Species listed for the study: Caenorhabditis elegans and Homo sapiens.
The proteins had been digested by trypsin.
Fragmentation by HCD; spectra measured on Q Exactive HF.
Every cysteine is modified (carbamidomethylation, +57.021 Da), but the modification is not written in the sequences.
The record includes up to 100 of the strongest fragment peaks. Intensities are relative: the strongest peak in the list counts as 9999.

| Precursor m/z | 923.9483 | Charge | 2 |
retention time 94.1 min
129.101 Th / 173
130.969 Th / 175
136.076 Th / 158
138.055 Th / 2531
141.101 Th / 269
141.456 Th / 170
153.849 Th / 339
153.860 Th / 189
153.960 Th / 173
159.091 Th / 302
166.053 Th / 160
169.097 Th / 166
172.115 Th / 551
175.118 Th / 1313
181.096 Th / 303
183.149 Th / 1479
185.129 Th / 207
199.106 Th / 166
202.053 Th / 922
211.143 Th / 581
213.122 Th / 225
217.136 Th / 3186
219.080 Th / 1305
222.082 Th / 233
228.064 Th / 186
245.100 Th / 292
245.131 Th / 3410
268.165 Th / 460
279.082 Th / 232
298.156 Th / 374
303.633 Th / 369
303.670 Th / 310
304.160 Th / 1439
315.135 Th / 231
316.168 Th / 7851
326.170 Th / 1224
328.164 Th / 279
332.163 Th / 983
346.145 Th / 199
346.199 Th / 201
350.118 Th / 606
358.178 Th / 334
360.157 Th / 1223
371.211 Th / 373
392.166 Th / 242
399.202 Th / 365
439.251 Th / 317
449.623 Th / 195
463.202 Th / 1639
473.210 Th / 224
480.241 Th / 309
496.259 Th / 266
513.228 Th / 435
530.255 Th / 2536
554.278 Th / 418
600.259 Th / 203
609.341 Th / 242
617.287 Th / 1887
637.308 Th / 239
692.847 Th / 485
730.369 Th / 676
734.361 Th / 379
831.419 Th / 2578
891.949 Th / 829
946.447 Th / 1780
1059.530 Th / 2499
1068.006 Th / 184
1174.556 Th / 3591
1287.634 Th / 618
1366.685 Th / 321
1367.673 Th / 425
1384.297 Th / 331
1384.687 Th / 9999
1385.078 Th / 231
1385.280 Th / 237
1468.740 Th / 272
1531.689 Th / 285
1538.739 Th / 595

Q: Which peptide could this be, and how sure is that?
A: MLAM(ox)PIDLDTLSPEER, firm

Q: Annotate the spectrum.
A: 175.118 is y(1), 183.149 is internal-PI-CO, 185.129 is internal-LA, 211.143 is internal-PI, 217.136 is a(2), 219.080 is internal-AM(ox), 245.131 is b(2), 298.156 is b(3)-H2O, 304.160 is y(2), 316.168 is b(3), 326.170 is internal-PID, 332.163 is internal-LAM(ox), 358.178 is internal-M(ox)PI, 399.202 is b(4)-CH4SO, 439.251 is internal-PIDL, 463.202 is b(4), 496.259 is b(5)-CH4SO, 513.228 is y(4)-NH3, 530.255 is y(4), 554.278 is internal-PIDLD, 600.259 is y(5)-NH3, 609.341 is b(6)-CH4SO, 617.287 is y(5), 692.847 is y(12) 2+, 730.369 is y(6), 831.419 is y(7), 891.949 is prec-CH4SO 2+, 946.447 is y(8), 1059.530 is y(9), 1174.556 is y(10), 1287.634 is y(11), 1366.685 is y(12)-H2O, 1367.673 is y(12)-NH3, 1384.687 is y(12)